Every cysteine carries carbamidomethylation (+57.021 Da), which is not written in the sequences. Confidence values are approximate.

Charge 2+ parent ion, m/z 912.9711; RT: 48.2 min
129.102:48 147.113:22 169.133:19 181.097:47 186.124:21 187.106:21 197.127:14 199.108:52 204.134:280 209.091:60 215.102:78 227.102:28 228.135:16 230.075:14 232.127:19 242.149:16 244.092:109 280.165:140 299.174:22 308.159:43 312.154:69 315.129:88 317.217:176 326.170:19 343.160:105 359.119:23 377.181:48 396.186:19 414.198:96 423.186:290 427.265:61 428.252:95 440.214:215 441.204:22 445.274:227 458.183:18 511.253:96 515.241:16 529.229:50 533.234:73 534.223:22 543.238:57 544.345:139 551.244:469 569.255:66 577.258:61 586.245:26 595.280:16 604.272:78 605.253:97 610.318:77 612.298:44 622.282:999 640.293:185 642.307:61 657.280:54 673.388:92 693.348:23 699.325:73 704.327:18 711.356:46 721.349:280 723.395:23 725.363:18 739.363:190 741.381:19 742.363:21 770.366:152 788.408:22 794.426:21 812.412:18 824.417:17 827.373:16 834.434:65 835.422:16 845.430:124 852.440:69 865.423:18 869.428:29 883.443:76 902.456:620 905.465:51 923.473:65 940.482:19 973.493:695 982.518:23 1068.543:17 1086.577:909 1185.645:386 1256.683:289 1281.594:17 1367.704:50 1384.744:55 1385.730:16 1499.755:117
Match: EPVDQAVLAGGDEVQIGK
ID confidence: almost certain, 99%
Elemental formula: C78H129N21O29; Share of listed intensity explained: 84%; Bond coverage: 16 of 17; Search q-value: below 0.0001; Protein: FHA domain-containing protein (RAM_25405, A0A9R0UA78); Protein positions: 120-137; Organism: Amycolatopsis mediterranei; Neutral mass: 1823.928 Da; Residues whose order the peaks leave open: E1-P2
Peak labels: 147.113 y1, 204.134 y2, 317.217 y3, 445.274 y4, 544.345 y5, 673.388 y6, 788.408 y7, 845.430 y8, 902.456 y9, 973.493 y10, 1086.577 y11, 1185.645 y12, 1256.683 y13, 1384.744 y14, 1499.755 y15, 227.102 b2, 326.170 b3, 569.255 b5, 640.293 b6, 739.363 b7, 852.440 b8, 923.473 b9, 1281.594 b13, 129.102 y1-H2O, 186.124 y2-H2O, 187.106 y2-NH3, 427.265 y4-H2O, 428.252 y4-NH3, 1367.704 y14-NH3, 741.381 y15-H2O++, 209.091 b2-H2O, 308.159 b3-H2O, 423.186 b4-H2O, 551.244 b5-H2O, 622.282 b6-H2O, 721.349 b7-H2O, 834.434 b8-H2O, 835.422 b8-NH3, 905.465 b9-H2O, 199.108 a2, 612.298 a6, 169.133 internal PV-CO, 197.127 internal PV, 215.102 internal VD, 228.135 internal VQ, 230.075 internal GGD, 242.149 internal QI, 244.092 internal DQ, 312.154 internal PVD, 315.129 internal DQA, 343.160 internal VDQ, 359.119 internal GGDE, 414.198 internal VDQA, 440.214 internal PVDQ, 511.253 internal PVDQA, 610.318 internal PVDQAV

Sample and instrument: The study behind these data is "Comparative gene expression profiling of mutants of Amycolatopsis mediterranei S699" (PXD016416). This one is from Amycolatopsis mediterranei S699. The sample: material: cells. Proteins were digested with trypsin. MS instrument: Q Exactive.